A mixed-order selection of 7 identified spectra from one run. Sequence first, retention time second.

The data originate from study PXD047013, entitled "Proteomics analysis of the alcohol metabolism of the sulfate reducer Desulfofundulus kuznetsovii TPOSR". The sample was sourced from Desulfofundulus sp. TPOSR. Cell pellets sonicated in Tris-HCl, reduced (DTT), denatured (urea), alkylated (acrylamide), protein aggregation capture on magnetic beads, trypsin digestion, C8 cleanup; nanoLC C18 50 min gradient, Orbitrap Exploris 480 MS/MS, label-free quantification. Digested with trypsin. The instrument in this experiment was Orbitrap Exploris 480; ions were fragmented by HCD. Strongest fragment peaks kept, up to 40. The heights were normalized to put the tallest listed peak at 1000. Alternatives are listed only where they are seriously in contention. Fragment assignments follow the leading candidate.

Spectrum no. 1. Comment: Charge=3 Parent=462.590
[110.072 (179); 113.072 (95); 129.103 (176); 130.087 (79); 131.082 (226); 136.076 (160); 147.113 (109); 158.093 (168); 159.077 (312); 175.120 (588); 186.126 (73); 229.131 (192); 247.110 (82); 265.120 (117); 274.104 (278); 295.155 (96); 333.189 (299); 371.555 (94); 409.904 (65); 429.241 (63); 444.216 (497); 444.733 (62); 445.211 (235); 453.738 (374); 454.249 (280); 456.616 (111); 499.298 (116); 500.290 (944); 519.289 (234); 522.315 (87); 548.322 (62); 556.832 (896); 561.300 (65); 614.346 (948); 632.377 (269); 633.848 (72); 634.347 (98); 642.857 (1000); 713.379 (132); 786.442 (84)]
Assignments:
ion	m/z
a2	131.082
y1-NH3	158.093
b2	159.077
y1	175.120
y2-NH3	229.131
b3	274.104
y3	333.189
y10 3+	371.555
y9 2+	500.290
y10-NH3 2+	548.322
y10 2+	556.832
y5	561.300
y11 2+	614.346
y12-H2O 2+	633.848
y12-NH3 2+	634.347
y12 2+	642.857
y7	786.442
Best hit: TGDIGRPKVESAR [almost certain]
Retention time: 9.3 min

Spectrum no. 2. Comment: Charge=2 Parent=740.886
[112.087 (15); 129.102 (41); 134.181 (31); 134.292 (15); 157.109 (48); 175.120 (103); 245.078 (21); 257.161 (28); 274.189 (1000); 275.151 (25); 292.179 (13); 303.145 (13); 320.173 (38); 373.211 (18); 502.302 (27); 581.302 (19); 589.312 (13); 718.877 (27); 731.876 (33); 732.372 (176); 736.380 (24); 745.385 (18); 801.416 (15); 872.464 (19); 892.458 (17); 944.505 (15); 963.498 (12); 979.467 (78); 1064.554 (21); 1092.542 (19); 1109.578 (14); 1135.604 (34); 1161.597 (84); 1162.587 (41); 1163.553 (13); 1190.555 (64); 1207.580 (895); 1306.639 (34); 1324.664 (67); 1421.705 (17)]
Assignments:
ion	m/z
imm R-NH3	112.087
y1-H2O	157.109
y1	175.120
y2-NH3	257.161
y2	274.189
a2	292.179
b2-NH3	303.145
b2	320.173
y4	502.302
y11 2+	581.302
b5	589.312
precursor-H2O 2+	731.876
precursor-NH3 2+	732.372
b6	736.380
y7	745.385
y8	892.458
y9	963.498
b9	979.467
y10	1064.554
b10	1092.542
y11	1161.597
b11-NH3	1190.555
b11	1207.580
b12	1306.639
y12	1324.664
Best hit: RYPTAFGGELDVR [almost certain]
Retention time: 25.3 min

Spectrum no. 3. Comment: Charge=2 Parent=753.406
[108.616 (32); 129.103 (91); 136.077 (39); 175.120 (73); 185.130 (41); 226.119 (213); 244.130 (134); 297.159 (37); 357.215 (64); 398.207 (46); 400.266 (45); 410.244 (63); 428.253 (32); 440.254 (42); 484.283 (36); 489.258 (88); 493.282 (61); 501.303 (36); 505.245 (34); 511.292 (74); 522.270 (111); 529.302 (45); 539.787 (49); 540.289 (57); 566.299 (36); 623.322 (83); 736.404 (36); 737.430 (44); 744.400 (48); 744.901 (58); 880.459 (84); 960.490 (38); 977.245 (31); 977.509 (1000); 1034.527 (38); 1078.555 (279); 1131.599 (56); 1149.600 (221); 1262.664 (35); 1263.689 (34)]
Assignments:
ion	m/z
imm Y	136.077
y1	175.120
internal LA	185.130
b3-H2O	226.119
b3	244.130
b4	357.215
b5-H2O	410.244
b5	428.253
y9 2+	489.258
a6	501.303
y4-NH3	505.245
b6-H2O	511.292
y4	522.270
b6	529.302
y10 2+	539.787
y10 2+ iso1	540.289
y11-H2O 2+	566.299
y5	623.322
y6	736.404
precursor-H2O 2+	744.400
precursor-NH3 2+	744.901
y8	880.459
y9-NH3	960.490
y9	977.509
y10	1078.555
y11-H2O	1131.599
y11	1149.600
Best hit: GSVLATPGSLTPSYR [almost certain]
Retention time: 26.3 min

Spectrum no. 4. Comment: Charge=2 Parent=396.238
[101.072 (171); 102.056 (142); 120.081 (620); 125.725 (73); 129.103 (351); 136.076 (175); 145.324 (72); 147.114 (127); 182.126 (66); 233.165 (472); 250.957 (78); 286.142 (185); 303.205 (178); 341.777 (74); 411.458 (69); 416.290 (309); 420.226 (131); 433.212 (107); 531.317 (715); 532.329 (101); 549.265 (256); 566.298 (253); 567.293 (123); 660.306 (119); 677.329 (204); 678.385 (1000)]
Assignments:
ion	m/z
imm F	120.081
y1-H2O	129.103
y1	147.114
a2	233.165
internal DLG	286.142
y3	303.205
y4	416.290
internal FDLG	433.212
y5	531.317
y6	678.385
Best hit: LFDLGVK [almost certain]
Retention time: 28.7 min

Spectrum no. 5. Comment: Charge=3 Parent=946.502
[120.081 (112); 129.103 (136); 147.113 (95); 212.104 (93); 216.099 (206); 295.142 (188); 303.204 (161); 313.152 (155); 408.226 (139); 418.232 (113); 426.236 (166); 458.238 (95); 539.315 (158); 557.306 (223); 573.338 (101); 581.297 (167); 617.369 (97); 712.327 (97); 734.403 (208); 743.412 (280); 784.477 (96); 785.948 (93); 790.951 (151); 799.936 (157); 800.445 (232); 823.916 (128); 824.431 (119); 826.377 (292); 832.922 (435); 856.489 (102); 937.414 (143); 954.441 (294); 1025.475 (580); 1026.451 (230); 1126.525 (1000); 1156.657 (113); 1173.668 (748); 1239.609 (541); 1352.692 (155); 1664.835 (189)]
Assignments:
ion	m/z
imm F	120.081
y1-H2O	129.103
y1	147.113
internal PGG	212.104
b2	216.099
y3	303.204
internal PGGT	313.152
y4	418.232
internal PGGTL	426.236
b4	458.238
b5	557.306
y5	581.297
b14-H2O 2+	734.403
b14 2+	743.412
b7	784.477
b15-H2O 2+	790.951
y16-H2O 2+	823.916
y7	826.377
y16 2+	832.922
b16 2+	856.489
y8-NH3	937.414
y8	954.441
y9	1025.475
y10	1126.525
b10	1173.668
y11	1239.609
y12	1352.692
y16	1664.835
Best hit: TNNKVKVELFPGGTLLTAQNMYDGVK [almost certain]
Retention time: 33.8 min

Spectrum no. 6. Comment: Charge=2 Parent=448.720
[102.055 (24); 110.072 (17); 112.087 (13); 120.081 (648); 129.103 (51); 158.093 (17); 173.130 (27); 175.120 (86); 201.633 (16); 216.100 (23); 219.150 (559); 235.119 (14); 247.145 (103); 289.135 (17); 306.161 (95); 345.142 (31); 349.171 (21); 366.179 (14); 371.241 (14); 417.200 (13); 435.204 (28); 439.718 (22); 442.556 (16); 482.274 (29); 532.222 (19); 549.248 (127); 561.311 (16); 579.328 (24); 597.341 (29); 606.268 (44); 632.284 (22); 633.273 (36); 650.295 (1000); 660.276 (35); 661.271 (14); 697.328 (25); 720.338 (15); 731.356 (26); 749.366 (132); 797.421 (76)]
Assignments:
ion	m/z
imm E	102.055
imm R-NH3	112.087
imm F	120.081
y1-NH3	158.093
y1	175.120
internal TN	216.100
a2	219.150
b2	247.145
y2-NH3	289.135
y2	306.161
internal TNE	345.142
y6-H2O 2+	366.179
y3	435.204
precursor-H2O 2+	439.718
y4-NH3	532.222
y4	549.248
y5-H2O	632.284
y5-NH3	633.273
y5	650.295
y6-H2O	731.356
y6	749.366
Best hit: FVTNEMR [almost certain]
Retention time: 14.9 min

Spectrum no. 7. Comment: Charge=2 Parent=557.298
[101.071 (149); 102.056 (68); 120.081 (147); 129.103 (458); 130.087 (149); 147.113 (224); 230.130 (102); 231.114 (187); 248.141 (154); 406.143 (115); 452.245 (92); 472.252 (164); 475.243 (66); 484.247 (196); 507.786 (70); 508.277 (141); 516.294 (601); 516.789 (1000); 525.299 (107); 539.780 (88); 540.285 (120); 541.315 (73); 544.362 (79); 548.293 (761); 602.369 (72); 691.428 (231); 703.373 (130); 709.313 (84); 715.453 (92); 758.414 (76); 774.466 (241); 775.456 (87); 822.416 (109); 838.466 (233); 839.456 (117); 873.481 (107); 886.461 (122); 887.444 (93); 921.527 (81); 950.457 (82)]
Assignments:
ion	m/z
a1	101.071
imm F	120.081
y1-H2O	129.103
y1-NH3	130.087
y1	147.113
a2	248.141
b3-NH3	406.143
b7-H2O 2+	475.243
b7 2+	484.247
precursor-CH4SO 2+	525.299
y4	544.362
precursor-H2O 2+	548.293
y5	691.428
b5-NH3	709.313
y6-CH4SO	774.466
y6	838.466
b7-NH3	950.457
Best hit: QFM[Oxidation]FRLQK [almost certain]
Retention time: 22.3 min